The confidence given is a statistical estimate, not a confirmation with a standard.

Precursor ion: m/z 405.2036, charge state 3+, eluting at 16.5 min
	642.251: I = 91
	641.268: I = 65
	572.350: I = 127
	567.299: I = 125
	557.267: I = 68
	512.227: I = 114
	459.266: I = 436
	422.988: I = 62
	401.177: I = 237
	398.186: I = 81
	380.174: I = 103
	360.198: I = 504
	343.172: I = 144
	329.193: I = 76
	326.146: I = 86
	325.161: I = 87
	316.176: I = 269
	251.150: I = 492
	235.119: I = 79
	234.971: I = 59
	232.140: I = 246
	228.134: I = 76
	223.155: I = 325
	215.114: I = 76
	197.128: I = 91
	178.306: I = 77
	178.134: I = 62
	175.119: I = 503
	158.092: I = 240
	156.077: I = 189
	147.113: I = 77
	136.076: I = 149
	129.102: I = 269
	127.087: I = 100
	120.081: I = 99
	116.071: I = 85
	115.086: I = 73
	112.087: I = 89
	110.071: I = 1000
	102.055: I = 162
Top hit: HLM[Oxidation]N[Deamidated]ELVQGR, 70%
Neutral mass: 1212.589 Da
Fragment matches:
102.055 → immonium E
110.071 → immonium H
112.087 → immonium R-NH3
158.092 → y1-NH3
175.119 → y1
215.114 → y2-NH3
223.155 → a2
228.134 → int. VQ
232.140 → y2
251.150 → b2
343.172 → y3-NH3
360.198 → y3
380.174 → b3-H2O
398.186 → b3
459.266 → y4
572.350 → y5
642.251 → b5

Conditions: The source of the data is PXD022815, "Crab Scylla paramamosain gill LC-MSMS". The sample originates from Scylla paramamosain. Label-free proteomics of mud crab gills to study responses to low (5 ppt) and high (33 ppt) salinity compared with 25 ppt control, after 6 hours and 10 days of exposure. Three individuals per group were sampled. Gill proteins extracted with 8 M urea and sonication, cleaned up, separated by SDS-PAGE in five fractions, in-gel trypsin digestion, fractions pooled; C18 nanoLC with 194 min gradient on Orbitrap Fusion Lumos, DDA HCD; MaxQuant LFQ. The protein sample was treated with trypsin for digestion. Peptides were fragmented with HCD and the spectra were recorded on Orbitrap Fusion Lumos.